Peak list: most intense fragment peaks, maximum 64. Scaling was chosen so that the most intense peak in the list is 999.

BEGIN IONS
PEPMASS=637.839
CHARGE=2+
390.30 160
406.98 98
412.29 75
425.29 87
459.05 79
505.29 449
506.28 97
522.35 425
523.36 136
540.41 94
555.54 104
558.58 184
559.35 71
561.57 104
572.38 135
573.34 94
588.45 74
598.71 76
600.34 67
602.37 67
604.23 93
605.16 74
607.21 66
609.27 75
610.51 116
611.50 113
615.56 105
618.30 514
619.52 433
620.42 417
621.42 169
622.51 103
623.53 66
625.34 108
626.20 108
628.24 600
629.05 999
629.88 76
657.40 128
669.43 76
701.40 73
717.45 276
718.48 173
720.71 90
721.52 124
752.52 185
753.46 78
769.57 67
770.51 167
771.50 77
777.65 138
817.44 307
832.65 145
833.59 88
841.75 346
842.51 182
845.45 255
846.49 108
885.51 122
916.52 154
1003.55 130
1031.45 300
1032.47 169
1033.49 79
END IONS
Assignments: 390.30: y3; 505.29: y4; 618.30: y5; 717.45: y6; 845.45: y7; 916.52: y8; 1003.55: y9; 657.40: b7; 770.51: b8; 885.51: b9; 412.29: b5-H2O; 540.41: b6-H2O; 752.52: b8-H2O; 629.05: precursor-H2O²⁺; 506.28: y4 M+1; 771.50: b8 M+1; 846.49: y7 M+1
Best candidate: GTLSAQVLDSQR
Confidence in the match: 99%
PTMs: none | Elemental formula: C52H91N17O20 | Theoretical neutral mass: 1273.6626 Da | Share of listed intensity explained: 36% | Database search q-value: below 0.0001 | Observed mass: 1273.663 Da | Stretches of unproven order: G1-L3, S10-R12

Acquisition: Source organism: Magallana gigas. Sample details: material: gill mitochondria; extract: phosphoprotein-enriched mitochondrial proteins. The peptides result from digestion with trypsin. Fragment masses are of low resolution, good to about 0.5 m/z.